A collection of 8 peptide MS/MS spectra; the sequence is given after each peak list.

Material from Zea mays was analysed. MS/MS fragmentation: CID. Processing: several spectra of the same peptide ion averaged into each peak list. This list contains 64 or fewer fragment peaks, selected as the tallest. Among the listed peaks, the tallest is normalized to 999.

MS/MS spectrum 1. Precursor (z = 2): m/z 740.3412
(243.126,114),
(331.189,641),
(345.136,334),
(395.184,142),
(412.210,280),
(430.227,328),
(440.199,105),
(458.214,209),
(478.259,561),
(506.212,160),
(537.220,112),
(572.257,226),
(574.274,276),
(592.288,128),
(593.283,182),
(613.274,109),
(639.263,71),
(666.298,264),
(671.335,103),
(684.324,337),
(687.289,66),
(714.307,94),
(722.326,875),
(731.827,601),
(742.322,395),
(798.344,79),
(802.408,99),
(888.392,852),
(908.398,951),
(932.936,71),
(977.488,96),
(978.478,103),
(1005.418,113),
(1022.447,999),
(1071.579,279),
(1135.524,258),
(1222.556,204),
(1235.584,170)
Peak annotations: y3 +PSK (331.189), y4 +F (478.259), y5 +D (593.283), y6 +E (722.326), y7 +W (908.398), y8 +N (1022.447), y9 +L (1135.524), y10 +S (1222.556), b4 (345.136), b5 +L (458.214), b6 +N (572.257), y8-NH3 (1005.418), a5 (430.227), precursor-NH3²⁺ (731.827)
Sequences that fit:
- AGESLNWEDFPSK (near certain)

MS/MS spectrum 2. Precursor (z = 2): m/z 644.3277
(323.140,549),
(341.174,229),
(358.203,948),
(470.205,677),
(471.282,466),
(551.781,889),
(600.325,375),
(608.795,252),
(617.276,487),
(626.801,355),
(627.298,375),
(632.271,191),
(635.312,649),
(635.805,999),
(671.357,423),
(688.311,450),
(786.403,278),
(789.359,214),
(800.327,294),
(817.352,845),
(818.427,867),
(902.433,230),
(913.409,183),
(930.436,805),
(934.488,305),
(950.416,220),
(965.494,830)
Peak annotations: y3 +PNK (358.203), y4 +L (471.282), y5 +E (600.325), y6 +A (671.357), y7 +F (818.427), y8 +F (965.494), y9²⁺ +H (551.781), y10²⁺ +N (608.795), b3 +ANH (323.140), b4 +F (470.205), b5 +F (617.276), b6 +A (688.311), b7 +E (817.352), b8 +L (930.436), y3-NH3 (341.174), b7-NH3 (800.327), b8-NH3 (913.409), a7 (789.359), a8 (902.433), precursor-H2O²⁺ (635.312), precursor-NH3²⁺ (635.805)
Sequences that fit:
- ANHFFAELPNK (near certain)

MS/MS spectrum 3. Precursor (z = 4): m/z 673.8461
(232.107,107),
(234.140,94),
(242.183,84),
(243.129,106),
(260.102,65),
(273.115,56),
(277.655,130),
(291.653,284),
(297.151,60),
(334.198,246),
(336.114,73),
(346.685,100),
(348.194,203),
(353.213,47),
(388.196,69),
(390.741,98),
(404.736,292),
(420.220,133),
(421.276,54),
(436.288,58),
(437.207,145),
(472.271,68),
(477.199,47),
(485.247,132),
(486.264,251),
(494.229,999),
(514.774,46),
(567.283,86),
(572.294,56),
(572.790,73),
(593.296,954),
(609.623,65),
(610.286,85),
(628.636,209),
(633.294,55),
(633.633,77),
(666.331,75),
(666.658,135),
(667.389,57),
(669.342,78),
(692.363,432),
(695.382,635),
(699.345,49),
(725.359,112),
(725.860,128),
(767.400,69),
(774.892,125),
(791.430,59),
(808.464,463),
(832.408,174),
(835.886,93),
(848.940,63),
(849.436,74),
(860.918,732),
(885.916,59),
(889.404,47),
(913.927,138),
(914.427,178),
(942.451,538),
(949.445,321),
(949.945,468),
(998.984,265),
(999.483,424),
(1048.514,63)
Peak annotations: y2 +SK (234.140), y3 +W (420.220), y4 +F (567.283), y6 +TV (767.400), y12²⁺ (725.860), y17²⁺ (999.483), y17³⁺ (666.658), b2 +C(cam)V (260.102), b3 +K (388.196), b4 +P (485.247), b4²⁺ (243.129), b5²⁺ +P (291.653), b6 +I (695.382), b6²⁺ (348.194), b7 +I (808.464), b7²⁺ (404.736), b8²⁺ +Y (486.264), b9²⁺ +G (514.774), b10²⁺ +D (572.294), b15²⁺ (849.436), b7-NH3 (791.430), a2 (232.107), a6 (667.389), precursor-H2O⁴⁺ (669.342), int(YGD) (336.114), int(PPII) (421.276), int(KPPI) (436.288), b10²⁺ 13C (572.790)
Sequences that fit:
- C(cam)VKPPIIYGDVSRPN(deam)PMTVFWSK (near certain)

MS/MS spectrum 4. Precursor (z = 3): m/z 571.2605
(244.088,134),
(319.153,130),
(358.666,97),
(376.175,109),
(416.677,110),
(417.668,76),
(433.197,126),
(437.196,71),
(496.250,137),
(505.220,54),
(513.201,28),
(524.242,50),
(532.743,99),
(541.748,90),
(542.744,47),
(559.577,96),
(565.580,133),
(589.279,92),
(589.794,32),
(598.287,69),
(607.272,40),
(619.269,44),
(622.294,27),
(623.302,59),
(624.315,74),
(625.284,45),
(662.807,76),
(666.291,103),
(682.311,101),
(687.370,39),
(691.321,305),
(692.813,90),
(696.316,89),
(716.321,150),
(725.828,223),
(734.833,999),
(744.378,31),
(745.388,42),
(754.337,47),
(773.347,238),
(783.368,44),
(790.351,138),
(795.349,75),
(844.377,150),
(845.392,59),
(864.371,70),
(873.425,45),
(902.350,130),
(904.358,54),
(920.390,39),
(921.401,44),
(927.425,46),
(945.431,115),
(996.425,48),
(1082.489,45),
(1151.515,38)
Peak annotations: y3 +N(deam)GK (319.153), y4 +G (376.175), y5 +G (433.197), y6 +W (619.269), y7 +P (716.321), y7²⁺ (358.666), y8 +G (773.347), y9 +A (844.377), y10 +T (945.431), y11 +H (1082.489), y11²⁺ (541.748), y12²⁺ +L (598.287), y13²⁺ +E (662.807), y14²⁺ +G (691.321), y15²⁺ +S (734.833), b2 +DQ (244.088), b10 (996.425), y10-H2O (927.425), y11-H2O²⁺ (532.743), y12-H2O²⁺ (589.279), y14-H2O²⁺ (682.311), y15-H2O²⁺ (725.828), y16-NH3²⁺ (790.351), b9-H2O (921.401), precursor-NH3³⁺ (565.580), int(PWGGN(deam)) (513.201), y9 13C (845.392)
Sequences that fit:
- DQSGELHTAGPWGGN(deam)GK (near certain)

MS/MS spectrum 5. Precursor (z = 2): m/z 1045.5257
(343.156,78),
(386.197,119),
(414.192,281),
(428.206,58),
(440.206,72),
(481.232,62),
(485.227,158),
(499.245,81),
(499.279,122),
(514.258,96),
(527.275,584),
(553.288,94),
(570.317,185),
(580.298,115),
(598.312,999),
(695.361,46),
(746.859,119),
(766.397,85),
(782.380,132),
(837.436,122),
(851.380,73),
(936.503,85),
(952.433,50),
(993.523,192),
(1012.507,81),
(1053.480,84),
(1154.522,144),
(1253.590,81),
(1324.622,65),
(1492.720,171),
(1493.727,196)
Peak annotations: y4 (514.258), y7 +SSY (851.380), y8 +T (952.433), y9 +T (1053.480), y10 +T (1154.522), y11 +V (1253.590), y12 +A (1324.622), y14 +PA (1492.720), y14²⁺ (746.859), y15²⁺ +A (782.380), b4 (343.156), b5 +A (414.192), b6 +L (527.275), b7 +A (598.312), b8 +P (695.361), b9 +A (766.397), b10 +A (837.436), b11 +V (936.503), b7-H2O (580.298), a5 (386.197), a6 (499.279), a7 (570.317), y14 13C (1493.727)
Sequences that fit:
- ADVGALAPAAVTTTSSYFYGK (near certain)

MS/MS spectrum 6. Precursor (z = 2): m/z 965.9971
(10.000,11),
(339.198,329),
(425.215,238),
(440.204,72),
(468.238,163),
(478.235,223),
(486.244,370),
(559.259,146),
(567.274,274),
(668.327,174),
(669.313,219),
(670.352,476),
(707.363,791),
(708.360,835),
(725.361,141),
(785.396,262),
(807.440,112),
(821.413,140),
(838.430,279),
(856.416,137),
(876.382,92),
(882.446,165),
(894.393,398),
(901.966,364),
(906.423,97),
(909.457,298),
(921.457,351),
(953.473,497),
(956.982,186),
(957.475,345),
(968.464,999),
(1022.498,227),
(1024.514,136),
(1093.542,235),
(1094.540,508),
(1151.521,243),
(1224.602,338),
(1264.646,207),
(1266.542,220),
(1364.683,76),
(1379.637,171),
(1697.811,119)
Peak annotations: y7 (707.363), y9 +DV (921.457), y10 +T (1022.498), y11 +A (1093.542), y14 +TGL (1364.683), y19²⁺ (901.966), b5 (425.215), b7 +AA (567.274), b8 +T (668.327), b9 +G (725.361), b10 +L (838.430), b11 +A (909.457), b14 +TDV (1224.602), b19 (1697.811), b6-H2O (478.235), b10-NH3 (821.413), precursor-H2O²⁺ (956.982), precursor-NH3²⁺ (957.475)
Sequences that fit:
- AGPAQAATGLATDVPFSAASK (near certain)

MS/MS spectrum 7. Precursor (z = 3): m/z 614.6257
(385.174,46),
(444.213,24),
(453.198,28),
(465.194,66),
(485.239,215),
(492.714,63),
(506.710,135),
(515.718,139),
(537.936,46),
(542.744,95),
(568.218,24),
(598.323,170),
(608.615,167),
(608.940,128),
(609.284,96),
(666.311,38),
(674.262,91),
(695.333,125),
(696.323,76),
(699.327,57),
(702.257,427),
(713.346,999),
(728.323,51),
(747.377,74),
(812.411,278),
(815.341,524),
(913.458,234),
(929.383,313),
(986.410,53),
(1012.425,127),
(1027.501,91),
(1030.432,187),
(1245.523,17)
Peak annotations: y4 (485.239), y5 +L (598.323), y6 +D (713.346), y7 +V (812.411), y8 +T (913.458), y9 +N (1027.501), y14³⁺ (537.936), b6 (702.257), b7 +I (815.341), b8 +N (929.383), b8²⁺ (465.194), b9 +T (1030.432), b9²⁺ (515.718), y6-H2O (695.333), y6-NH3 (696.323), b9-H2O (1012.425), b9-H2O²⁺ (506.710), a6 (674.262), precursor-H2O³⁺ (608.615), precursor-NH3³⁺ (608.940), int(DLSH) (453.198), precursor-NH3³⁺ 13C (609.284)
Sequences that fit:
- DDARDEINTVDLSHNK (very likely)

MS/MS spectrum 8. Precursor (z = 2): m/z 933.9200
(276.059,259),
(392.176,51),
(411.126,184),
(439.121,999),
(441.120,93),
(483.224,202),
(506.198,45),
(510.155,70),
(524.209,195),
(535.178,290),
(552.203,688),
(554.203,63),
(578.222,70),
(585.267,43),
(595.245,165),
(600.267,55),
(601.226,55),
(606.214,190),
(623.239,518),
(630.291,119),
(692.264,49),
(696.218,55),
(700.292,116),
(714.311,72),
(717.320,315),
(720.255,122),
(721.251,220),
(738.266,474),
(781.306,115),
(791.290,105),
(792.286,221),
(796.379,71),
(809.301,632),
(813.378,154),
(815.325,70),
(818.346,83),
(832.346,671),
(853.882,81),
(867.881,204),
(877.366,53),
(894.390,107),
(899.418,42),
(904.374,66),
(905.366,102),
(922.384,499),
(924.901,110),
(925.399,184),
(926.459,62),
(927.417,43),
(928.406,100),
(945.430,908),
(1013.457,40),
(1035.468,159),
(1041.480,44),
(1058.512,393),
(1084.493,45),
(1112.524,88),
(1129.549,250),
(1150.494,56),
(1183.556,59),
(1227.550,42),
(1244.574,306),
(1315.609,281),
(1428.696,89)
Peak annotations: y4 (483.224), y5 +F (630.291), y6 +S (717.320), y7 +D (832.346), y8 +I (945.430), y9 +I (1058.512), y10 +A (1129.549), y11 +D (1244.574), y12 +A (1315.609), y13 +L (1428.696), y14²⁺ +Y (796.379), b2 +C(cam)D (276.059), b3 +Y (439.121), b4 +L (552.203), b5 +A (623.239), b6 +D (738.266), b7 +A (809.301), b8 +I (922.384), b9 +I (1035.468), b10 +D (1150.494), b14²⁺ (818.346), b15²⁺ +V (867.881), y6-NH3 (700.292), y7-NH3 (815.325), y8-H2O (927.417), y8-NH3 (928.406), y9-NH3 (1041.480), y10-NH3 (1112.524), y11-NH3 (1227.550), b6-H2O (720.255), b7-H2O (791.290), b8-H2O (904.374), a3 (411.126), a4 (524.209), a5 (595.245), a7 (781.306), a8 (894.390), precursor-H2O²⁺ (924.901), precursor-NH3²⁺ (925.399), int(DYL) (392.176)
Sequences that fit:
- C(cam)DYLADAIIDSFHNVN (near certain)